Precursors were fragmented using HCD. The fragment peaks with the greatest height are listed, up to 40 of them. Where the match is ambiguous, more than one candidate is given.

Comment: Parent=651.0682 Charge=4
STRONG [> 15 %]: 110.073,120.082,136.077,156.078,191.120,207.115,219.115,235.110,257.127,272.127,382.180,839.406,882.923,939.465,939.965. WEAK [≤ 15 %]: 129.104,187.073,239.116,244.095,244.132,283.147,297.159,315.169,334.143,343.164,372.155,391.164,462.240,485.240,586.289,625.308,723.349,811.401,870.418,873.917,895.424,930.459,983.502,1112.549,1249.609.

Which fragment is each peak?
156.078 [y1] | 257.127 [y2] | 372.155 [y3] | 485.240 [y4] | 586.289 [y5] | 723.349 [y6] | 870.418 [y7] | 983.502 [y8] | 1112.549 [y9] | 1249.609 [y10] | 625.308 [y10++] | 839.406 [y14++] | 882.923 [y15++] | 939.465 [y16++] | 235.110 [b2] | 382.180 [b3] | 939.965 [b17++] | 239.116 [y2-H2O] | 873.917 [y15-H2O++] | 930.459 [y16-H2O++] | 207.115 [a2] | 187.073 [AD internal] | 191.120 [FA-CO internal] | 219.115 [FA internal] | 244.095 [ADG internal] | 272.127 [DGV internal] | 334.143 [FAD internal] | 343.164 [ADGV internal] | 391.164 [FADG internal] | 110.073 [imm H] | 120.082 [imm F] | 136.077 [imm Y]

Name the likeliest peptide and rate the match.
AYFADGVLSGEELHELFHTIDTH
Assignment confidence: 99%

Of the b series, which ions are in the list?
b2, b3 and b17.

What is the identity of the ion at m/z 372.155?
Ion: y3. m/z: 372.155. Corresponds to the last 3 residues (DTH), charge 1+.

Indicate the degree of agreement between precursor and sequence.
The calculated m/z is 651.0619, so the error is +9.7 ppm.

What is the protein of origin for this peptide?
N-terminal EF-hand calcium-binding protein 1 (NECAB1, Q8N987), residues 53 to 75.